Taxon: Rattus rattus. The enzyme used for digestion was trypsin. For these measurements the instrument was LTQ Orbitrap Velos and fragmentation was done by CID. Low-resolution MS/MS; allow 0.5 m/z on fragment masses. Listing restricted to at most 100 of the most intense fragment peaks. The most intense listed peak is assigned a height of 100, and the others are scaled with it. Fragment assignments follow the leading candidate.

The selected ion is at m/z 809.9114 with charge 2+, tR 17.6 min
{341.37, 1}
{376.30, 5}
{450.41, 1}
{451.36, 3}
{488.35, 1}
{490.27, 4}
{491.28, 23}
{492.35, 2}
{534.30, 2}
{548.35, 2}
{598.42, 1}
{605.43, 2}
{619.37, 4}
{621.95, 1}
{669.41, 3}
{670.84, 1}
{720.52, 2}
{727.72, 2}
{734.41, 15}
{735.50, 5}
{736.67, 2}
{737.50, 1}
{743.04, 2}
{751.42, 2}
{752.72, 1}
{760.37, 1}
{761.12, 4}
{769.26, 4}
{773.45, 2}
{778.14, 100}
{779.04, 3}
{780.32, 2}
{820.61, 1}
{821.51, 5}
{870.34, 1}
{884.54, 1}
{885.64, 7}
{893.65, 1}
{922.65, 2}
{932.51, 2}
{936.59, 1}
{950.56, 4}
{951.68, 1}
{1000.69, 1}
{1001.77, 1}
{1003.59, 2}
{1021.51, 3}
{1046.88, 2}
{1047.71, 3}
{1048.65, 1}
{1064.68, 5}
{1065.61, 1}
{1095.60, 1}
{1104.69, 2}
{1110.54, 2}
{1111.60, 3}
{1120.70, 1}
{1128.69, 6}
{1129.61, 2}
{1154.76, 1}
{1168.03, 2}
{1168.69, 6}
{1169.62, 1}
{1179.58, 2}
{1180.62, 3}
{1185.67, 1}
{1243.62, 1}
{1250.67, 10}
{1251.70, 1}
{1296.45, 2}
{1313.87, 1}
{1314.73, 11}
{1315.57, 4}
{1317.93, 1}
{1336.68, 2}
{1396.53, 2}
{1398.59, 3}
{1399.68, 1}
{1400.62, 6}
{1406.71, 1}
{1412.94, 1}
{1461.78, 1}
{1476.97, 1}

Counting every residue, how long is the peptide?
The peptide has 9 residues.

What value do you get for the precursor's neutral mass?
Evaluating 2 × (m/z − 1.00728) gives 1617.808 Da.

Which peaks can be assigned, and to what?
376.30: b(1)+; 451.36: y(1)+; 491.28: b(2)+; 492.35: b(2)+ M+1; 619.37: b(3)+; 669.41: y(3)+; 734.41: b(4)+; 735.50: b(4)+ M+1; 821.51: b(5)+; 885.64: y(5)+; 950.56: b(6)+; 951.68: b(6)+ M+1; 1021.51: b(7)+; 1111.60: y(7)-NH3+; 1128.69: y(7)+; 1129.61: y(7)+ M+1; 1168.69: b(8)+; 1169.62: b(8)+ M+1

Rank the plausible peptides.
[iTRAQ8plex]-ADQDSEAM[Oxidation]K[iTRAQ8plex]
Probability: 0.99
Also possible: none found

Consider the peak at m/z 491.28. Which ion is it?
Peak at m/z 491.28, assigned b(2)+: the first 2 residues (AD), charge 1+.

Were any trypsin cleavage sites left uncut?
The peptide contains none.

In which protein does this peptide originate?
Talin 1 (Tln1, G3V852, Rattus norvegicus), residues 2495 to 2503; the same sequence is also encoded elsewhere (other genes: 3).